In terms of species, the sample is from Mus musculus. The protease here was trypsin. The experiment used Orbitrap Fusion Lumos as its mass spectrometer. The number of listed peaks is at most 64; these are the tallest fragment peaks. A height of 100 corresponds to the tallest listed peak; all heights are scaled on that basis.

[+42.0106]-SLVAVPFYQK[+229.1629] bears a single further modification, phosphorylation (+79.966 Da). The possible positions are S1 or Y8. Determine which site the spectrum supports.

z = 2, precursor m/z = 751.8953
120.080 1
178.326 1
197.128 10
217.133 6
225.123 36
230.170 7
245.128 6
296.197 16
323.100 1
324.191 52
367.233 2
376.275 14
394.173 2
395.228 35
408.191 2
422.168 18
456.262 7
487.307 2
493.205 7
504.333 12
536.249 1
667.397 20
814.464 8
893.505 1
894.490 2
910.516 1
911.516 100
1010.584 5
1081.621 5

The modification is assigned to S1: [+42.0106]-S[+79.9663]LVAVPFYQK[+229.1629]. With the modification on S1 there is a fit to b3 at 422.168, y3 at 667.397 and y5 at 911.516; with it on Y8 there is not.

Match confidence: 99%
Assignments: {"Imm-F": 120.080, "internal VP": 197.128, "internal PF-CO": 217.133, "b2-H3PO4": 225.123, "tag ion": 230.170, "internal PF": 245.128, "b2": 323.100, "b3-H3PO4": 324.191, "internal VAVP": 367.233, "y1": 376.275, "a3": 394.173, "b4-H3PO4": 395.228, "internal PFY": 408.191, "b3": 422.168, "y5^2+": 456.262, "y2-NH3": 487.307, "b4": 493.205, "y2": 504.333, "internal PFYQ": 536.249, "y3": 667.397, "y4": 814.464, "y5-NH3": 894.490, "y5": 911.516, "y6": 1010.584, "y7": 1081.621}